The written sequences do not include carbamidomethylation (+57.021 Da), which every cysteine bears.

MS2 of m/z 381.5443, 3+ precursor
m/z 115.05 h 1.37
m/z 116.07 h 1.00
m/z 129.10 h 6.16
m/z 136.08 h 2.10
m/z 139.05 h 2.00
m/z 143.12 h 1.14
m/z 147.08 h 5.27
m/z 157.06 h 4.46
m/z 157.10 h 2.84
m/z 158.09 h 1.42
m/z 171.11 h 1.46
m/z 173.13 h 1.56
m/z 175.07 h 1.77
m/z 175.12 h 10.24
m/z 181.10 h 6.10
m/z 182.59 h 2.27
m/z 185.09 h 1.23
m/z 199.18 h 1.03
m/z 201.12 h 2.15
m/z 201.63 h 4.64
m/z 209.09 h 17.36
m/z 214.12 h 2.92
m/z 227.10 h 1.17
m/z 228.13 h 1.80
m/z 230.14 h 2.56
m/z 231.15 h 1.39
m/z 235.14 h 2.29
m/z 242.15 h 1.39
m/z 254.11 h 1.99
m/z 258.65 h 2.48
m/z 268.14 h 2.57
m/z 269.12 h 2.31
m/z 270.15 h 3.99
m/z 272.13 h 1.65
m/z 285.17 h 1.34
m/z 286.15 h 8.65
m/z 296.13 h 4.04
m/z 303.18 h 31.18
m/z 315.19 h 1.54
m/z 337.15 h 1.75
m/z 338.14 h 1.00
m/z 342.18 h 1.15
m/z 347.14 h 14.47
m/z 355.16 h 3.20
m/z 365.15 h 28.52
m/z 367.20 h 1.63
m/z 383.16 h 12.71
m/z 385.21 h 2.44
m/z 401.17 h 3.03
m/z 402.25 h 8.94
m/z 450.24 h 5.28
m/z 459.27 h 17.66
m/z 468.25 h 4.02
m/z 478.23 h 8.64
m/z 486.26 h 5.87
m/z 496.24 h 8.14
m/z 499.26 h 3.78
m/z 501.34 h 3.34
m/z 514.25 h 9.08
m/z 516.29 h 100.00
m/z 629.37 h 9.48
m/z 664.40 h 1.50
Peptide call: EPSSLLGGVQR - 99%
Modified residues: none
Precursor error: +1.7 ppm
Matched intensity: 75%
Source protein: Protein KRBA1 (KRBA1, A5PL33)
Residues: 1001-1011
Fragment matches:
- int. GG, 115.05
- int. GV-CO, 129.10
- int. LG-CO, 143.12
- int. SS-CO, 147.08
- int. SS-H2O, 157.06
- int. GV, 157.10
- y1-NH3, 158.09
- int. LG, 171.11
- int. SL-CO, 173.13
- int. SS, 175.07
- y1, 175.12
- int. PS, 185.09
- int. SL, 201.12
- y3^2+, 201.63
- b2-H2O, 209.09
- int. GGV, 214.12
- b2, 227.10
- int. VQ, 228.13
- y4^2+, 230.14
- int. PSS-H2O, 254.11
- y5^2+, 258.65
- int. PSS, 272.13
- y2-H2O, 285.17
- y2-NH3, 286.15
- b3-H2O, 296.13
- y2, 303.18
- y6^2+, 315.19
- int. GGVQ, 342.18
- b4-H2O, 383.16
- int. PSSL, 385.21
- b4, 401.17
- y3, 402.25
- y4, 459.27
- a5, 486.26
- b5-H2O, 496.24
- y5-NH3, 499.26
- b5, 514.25
- y5, 516.29
- y6, 629.37

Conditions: The biological source of the sample is Homo sapiens. The protease used was trypsin. Precursors were fragmented using HCD.